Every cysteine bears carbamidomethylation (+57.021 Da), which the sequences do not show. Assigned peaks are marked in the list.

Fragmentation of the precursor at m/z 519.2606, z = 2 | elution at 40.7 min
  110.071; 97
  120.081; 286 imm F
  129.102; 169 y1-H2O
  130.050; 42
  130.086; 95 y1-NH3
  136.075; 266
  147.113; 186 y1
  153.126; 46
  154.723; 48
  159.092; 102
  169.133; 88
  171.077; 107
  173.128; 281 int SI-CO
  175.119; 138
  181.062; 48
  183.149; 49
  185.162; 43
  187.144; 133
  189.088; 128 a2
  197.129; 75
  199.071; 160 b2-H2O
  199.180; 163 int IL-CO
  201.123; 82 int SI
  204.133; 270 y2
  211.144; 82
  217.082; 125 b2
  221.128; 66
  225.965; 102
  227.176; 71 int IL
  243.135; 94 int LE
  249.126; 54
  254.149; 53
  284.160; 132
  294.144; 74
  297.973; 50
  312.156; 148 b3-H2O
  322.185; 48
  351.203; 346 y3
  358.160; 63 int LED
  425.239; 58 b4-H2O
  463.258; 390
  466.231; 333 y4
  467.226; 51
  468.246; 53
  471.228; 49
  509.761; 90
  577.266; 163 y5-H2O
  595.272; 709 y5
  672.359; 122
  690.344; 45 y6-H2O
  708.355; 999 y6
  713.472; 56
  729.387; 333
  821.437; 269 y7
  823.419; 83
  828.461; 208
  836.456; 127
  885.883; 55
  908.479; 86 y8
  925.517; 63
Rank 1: ESILEDFGK
Conf.: 0.99
Other possibilities: none close
PTMs: none
Monoisotopic mass: 1036.5077 Da
Share of listed intensity explained: 60%
Backbone bonds with an ion: 8 of 8
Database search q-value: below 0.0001
Measured neutral mass: 1036.507 Da
Order not shown by the fragments: none

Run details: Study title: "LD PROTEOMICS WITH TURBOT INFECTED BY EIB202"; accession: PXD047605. The biological source of the sample is Scophthalmus maximus. Experimental condition: material: liver lipid droplets; time: 48 hours post-injection; treatment: PBS injection (control). Protease for the digest: trypsin. Run on Q Exactive HF, fragmented with HCD.